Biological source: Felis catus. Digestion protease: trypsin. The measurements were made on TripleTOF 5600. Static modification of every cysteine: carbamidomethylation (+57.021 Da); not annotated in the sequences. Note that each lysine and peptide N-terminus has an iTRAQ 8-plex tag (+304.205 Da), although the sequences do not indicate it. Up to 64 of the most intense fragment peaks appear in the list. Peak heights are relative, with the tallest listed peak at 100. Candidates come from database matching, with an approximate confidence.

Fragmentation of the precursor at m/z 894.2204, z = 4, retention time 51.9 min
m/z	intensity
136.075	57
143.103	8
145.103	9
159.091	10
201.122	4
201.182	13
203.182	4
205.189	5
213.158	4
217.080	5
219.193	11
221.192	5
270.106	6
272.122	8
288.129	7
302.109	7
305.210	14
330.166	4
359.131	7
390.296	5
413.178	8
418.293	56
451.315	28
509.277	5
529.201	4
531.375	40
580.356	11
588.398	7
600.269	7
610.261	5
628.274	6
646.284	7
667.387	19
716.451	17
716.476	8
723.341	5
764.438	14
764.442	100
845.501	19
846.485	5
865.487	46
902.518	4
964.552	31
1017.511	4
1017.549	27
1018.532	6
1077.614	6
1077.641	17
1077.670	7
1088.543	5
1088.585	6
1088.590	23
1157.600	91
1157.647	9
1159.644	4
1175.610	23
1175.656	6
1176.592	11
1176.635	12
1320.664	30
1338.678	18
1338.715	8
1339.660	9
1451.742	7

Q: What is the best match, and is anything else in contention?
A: ILGQEGDASYLASEISTWDGVIVTPSEK, high

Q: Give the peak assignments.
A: {"136.075": "imm. Y", "159.091": "imm. W", "201.122": "internal IS", "213.158": "internal VI", "217.080": "internal SE", "272.122": "internal DGV", "302.109": "internal WD", "305.210": "tag ion", "330.166": "internal SEI", "359.131": "internal WDG", "390.296": "a1", "418.293": "b1", "451.315": "y1", "531.375": "b2", "580.356": "y2", "588.398": "b3", "667.387": "y3", "716.451": "b4", "764.442": "y4", "845.501": "b5", "865.487": "y5", "902.518": "b6", "964.552": "y6", "1017.549": "b7", "1077.641": "y7", "1088.590": "b8", "1157.600": "b9-H2O", "1175.610": "b9", "1320.664": "b10-H2O", "1338.678": "b10", "1451.742": "b11"}

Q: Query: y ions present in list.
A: y1, y2, y3, y4, y5, y6 and y7.